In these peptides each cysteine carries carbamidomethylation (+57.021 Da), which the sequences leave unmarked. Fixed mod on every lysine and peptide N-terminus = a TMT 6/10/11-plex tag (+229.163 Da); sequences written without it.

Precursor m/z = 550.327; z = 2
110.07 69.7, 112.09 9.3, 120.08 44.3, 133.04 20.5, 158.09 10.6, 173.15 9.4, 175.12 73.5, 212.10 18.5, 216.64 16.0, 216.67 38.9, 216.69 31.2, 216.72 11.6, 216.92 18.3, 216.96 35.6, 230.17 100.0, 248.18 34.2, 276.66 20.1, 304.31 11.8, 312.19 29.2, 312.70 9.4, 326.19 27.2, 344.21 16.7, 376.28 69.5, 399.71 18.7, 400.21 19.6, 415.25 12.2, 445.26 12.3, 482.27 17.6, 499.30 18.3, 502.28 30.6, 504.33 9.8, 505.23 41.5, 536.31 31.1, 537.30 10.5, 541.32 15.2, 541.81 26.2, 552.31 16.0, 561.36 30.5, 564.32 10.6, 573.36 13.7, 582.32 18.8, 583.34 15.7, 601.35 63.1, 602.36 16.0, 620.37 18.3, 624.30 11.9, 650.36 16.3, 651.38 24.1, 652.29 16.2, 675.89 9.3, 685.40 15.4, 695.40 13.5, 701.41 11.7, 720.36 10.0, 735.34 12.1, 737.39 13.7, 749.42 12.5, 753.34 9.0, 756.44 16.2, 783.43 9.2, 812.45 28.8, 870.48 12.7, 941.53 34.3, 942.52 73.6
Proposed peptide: NASVPNLR [near certain]
Modified residues: only the fixed ones; Elemental formula: C44[13C]4H83N14[15N]O14; Calculated monoisotopic mass: 1098.6348 Da; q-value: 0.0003; Measured neutral mass: 1098.639 Da
What each peak is: 112.09 imm R-NH3; 158.09 y1-NH3; 175.12 y1; 230.17 whole tag; 344.21 b1; 415.25 b2; 482.27 y4-NH3; 499.30 y4; 502.28 b3; 541.32 precursor-H2O++; 541.81 precursor-NH3++; 573.36 a4; 583.34 b4-H2O; 601.35 b4; 685.40 y6; 756.44 y7; 812.45 b6

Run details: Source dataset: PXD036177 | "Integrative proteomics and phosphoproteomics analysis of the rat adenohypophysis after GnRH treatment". Sample source (organism): Rattus norvegicus. Recorded for this sample: material: adenohypophysis; multiplexed conditions: negative control and GnRH (gonadorelin) treated. Peptides were produced with trypsin as the protease. Mass spectrometer Q Exactive HF, fragmentation HCD.